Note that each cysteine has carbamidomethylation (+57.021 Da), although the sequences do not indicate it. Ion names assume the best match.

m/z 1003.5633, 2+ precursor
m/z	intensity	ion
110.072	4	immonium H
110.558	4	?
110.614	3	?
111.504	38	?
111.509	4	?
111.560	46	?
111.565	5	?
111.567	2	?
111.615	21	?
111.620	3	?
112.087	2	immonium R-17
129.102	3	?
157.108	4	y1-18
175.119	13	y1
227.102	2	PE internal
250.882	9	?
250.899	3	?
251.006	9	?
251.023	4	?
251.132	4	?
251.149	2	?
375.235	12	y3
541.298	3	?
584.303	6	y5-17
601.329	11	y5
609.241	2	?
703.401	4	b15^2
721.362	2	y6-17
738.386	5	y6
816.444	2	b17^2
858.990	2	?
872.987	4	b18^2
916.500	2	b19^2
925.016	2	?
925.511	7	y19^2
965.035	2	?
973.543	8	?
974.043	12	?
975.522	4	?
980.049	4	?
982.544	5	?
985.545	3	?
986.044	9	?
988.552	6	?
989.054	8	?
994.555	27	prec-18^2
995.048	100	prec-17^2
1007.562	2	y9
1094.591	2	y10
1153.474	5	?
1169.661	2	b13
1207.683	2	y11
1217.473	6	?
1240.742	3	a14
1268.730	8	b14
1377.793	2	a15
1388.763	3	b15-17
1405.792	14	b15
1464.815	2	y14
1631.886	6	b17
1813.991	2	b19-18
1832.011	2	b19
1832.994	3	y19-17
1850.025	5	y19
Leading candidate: RAGLGSGLSLSGLVHPELSR
How sure: high
Modified residues: none | Elemental formula: C86H148N28O27 | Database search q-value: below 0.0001 | Protein: Very long-chain specific acyl-CoA dehydrogenase, mitochondrial (ACADVL, P49748) | Taxon: Homo sapiens | Residues the ladder does not order: A2-S6, G7-S9, G12-L13, P16-E17

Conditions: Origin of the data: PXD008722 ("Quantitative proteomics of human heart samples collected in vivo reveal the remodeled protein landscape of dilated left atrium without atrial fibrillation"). The biological material was derived from Homo sapiens. Sample conditions: material: right atrium biopsy; clinical group: mitral valve regurgitation; fraction: 5. The digest was prepared with trypsin. Which instrument and fragmentation? Q Exactive and HCD.